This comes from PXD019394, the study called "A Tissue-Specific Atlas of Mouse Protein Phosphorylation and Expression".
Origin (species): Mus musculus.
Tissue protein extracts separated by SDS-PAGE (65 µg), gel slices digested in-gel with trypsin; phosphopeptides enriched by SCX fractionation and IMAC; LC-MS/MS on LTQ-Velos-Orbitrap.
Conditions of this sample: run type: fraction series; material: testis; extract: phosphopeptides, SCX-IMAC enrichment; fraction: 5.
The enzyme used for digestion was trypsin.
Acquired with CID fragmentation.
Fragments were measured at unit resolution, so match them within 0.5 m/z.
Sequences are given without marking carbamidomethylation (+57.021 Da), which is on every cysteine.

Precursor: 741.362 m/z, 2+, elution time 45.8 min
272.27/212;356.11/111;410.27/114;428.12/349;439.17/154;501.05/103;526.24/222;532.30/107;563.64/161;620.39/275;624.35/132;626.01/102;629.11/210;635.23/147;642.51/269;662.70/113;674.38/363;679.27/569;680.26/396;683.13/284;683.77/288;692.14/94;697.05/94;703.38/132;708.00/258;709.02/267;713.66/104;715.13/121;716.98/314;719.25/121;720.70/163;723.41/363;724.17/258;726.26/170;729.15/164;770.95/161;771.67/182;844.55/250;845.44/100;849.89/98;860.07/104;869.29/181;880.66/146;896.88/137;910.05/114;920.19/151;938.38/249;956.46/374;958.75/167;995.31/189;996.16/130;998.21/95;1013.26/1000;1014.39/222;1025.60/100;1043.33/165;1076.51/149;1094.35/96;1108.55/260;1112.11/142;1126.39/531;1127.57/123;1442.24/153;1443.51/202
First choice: ELILGSETLSS(+79.97)PR
How sure: high
Modified residues: phosphorylation on S11; Elemental formula: C60H105N16O25P; Calculated monoisotopic mass: 1480.7174 Da; Explained intensity: 35%; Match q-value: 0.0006
Annotation:
* 272.27 = y2
* 356.11 = b3
* 428.12 = y4-H3PO4
* 439.17 = y3
* 526.24 = b5 or y4
* 620.39 = y11 2+
* 869.29 = y7
* 938.38 = b9-H2O or y8-H2O
* 956.46 = y8 or b9
* 995.31 = y9-H2O
* 996.16 = y9-H2O 13C
* 1013.26 = y9
* 1014.39 = y9 13C
* 1025.60 = b10-H2O
* 1043.33 = b10
* 1126.39 = y10
* 1127.57 = y10 13C